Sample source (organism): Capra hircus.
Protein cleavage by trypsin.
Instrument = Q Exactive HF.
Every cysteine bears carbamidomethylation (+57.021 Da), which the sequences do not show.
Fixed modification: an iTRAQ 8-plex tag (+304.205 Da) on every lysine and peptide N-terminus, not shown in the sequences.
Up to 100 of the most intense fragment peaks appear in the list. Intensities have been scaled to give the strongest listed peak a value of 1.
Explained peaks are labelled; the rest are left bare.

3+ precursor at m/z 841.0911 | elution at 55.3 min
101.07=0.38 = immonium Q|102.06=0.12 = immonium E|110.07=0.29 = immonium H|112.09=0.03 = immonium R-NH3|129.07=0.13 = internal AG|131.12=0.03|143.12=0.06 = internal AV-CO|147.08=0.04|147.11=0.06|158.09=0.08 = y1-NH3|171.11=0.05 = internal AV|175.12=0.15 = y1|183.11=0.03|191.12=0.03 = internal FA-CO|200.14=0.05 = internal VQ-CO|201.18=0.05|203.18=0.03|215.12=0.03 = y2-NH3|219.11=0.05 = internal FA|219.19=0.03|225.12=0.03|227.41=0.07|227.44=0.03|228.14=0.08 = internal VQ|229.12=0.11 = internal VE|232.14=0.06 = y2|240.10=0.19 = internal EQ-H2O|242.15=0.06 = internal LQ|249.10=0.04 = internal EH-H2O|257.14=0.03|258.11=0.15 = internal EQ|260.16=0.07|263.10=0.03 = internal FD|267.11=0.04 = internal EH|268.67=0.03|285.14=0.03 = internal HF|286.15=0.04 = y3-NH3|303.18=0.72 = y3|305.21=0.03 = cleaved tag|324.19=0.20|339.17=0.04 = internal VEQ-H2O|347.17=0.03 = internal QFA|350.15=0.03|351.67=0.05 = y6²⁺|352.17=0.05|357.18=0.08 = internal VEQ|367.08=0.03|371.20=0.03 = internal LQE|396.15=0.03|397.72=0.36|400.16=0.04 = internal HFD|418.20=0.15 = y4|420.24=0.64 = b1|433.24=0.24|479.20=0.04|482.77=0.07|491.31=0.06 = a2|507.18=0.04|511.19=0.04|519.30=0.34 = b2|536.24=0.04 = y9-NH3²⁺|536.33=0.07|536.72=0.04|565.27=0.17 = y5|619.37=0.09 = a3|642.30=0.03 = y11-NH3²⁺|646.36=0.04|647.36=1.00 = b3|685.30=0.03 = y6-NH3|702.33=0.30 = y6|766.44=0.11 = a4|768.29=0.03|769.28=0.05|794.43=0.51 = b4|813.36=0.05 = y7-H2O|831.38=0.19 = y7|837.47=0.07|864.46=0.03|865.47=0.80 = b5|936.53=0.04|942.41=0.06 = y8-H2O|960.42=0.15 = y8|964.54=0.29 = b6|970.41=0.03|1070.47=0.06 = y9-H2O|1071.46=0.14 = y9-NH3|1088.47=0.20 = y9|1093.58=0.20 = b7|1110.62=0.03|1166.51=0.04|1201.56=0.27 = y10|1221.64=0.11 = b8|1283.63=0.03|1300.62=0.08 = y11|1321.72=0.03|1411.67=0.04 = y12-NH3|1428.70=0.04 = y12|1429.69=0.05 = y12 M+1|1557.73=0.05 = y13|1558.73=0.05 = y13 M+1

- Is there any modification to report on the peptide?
  No, none.

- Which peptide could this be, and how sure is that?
  DVQFAVEQVLQEEHFDAGR - 99%

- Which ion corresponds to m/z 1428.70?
  m/z 1428.70 is labelled y12, which refers to the last 12 residues (QVLQEEHFDAGR), charge 1+.

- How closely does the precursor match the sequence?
  The theoretical value, m/z 841.0923, yields a relative error of -1.5 ppm.